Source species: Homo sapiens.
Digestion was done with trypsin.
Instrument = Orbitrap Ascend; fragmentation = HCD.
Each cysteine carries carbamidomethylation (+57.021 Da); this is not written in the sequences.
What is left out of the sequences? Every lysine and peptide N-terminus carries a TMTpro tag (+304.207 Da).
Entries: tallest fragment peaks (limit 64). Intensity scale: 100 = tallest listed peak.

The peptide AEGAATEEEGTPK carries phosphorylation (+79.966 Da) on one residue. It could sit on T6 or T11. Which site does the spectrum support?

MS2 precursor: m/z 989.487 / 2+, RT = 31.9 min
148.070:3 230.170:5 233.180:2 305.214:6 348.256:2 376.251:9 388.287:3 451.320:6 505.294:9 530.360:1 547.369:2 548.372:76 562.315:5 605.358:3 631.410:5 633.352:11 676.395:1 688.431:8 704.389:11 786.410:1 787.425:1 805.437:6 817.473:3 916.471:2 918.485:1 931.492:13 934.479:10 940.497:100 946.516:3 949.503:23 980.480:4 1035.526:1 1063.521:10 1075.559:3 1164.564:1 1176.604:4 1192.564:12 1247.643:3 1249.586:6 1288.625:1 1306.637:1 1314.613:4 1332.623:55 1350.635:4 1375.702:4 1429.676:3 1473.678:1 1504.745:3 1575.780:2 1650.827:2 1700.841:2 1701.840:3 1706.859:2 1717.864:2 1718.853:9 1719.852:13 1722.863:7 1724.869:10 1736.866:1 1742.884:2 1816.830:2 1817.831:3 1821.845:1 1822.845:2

Assigned site T11: AEGAATEEEGT[+79.9663]PK. The ions b7 at 934.479, b8 at 1063.521 and b9 at 1192.564 fit T11 and not T6.

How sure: very high, 99%
Peak identities:
y1	451.320
y2	548.372
y4	786.410
y11	1473.678
b1	376.251
b2	505.294
b3	562.315
b4	633.352
b5	704.389
b6	805.437
b7	934.479
b8	1063.521
b9	1192.564
b10	1249.586
y2-18	530.360
y3-98	631.410
y4-98	688.431
y5-98	817.473
y6-98	946.516
y7-98	1075.559
y8-98	1176.604
y9-98	1247.643
y11-98	1375.702
y12-98	1504.745
b6-18	787.425
b7-18	916.471
b11-98	1332.623
b12-98	1429.676
a1	348.256
a4	605.358
a5	676.395
a8	1035.526
a9	1164.564
p-98^2+	940.497
p-18^2+	980.480
cleaved tag	305.214